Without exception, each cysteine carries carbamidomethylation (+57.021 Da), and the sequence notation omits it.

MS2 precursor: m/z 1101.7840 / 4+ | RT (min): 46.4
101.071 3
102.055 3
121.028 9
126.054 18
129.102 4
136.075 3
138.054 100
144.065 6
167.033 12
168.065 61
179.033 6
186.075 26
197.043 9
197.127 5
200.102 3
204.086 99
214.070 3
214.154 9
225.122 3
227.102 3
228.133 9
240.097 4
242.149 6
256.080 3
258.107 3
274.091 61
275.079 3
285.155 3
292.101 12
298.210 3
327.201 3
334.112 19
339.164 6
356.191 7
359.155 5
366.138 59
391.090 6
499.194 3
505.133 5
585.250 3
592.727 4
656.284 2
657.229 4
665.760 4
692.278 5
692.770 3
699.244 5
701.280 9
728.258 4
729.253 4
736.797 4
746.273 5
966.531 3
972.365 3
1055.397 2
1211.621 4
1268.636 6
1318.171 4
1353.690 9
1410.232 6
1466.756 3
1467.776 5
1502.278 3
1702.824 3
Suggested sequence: QLNCDDPETEQAALLAVDYINSHIHQGYK[Glutaryl]HVLNQIDK
Match probability: 30%
Precursor neutral mass: 4403.107 Da
Peaks accounted for: [(966.531, "y8"), (1268.636, "y20^2+"), (1318.171, "y21^2+"), (1353.690, "y22^2+"), (1410.232, "y23^2+"), (1466.756, "y24^2+"), (1502.278, "y25^2+"), (242.149, "b2"), (356.191, "b3"), (746.273, "b6"), (972.365, "b8"), (129.102, "y1-H2O"), (225.122, "b2-NH3"), (339.164, "b3-NH3"), (499.194, "b4-NH3"), (728.258, "b6-H2O"), (729.253, "b6-NH3"), (1055.397, "b9-H2O"), (101.071, "a1"), (214.154, "a2"), (102.055, "imm(E)"), (136.075, "imm(Y)")]

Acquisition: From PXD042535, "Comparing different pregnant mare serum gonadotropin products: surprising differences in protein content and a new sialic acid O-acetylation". Sample: Equus caballus. Experimental condition: material: pregnant mare serum gonadotropin product; product: company A. Cleavage enzyme: trypsin. Analysis was carried out on Q Exactive.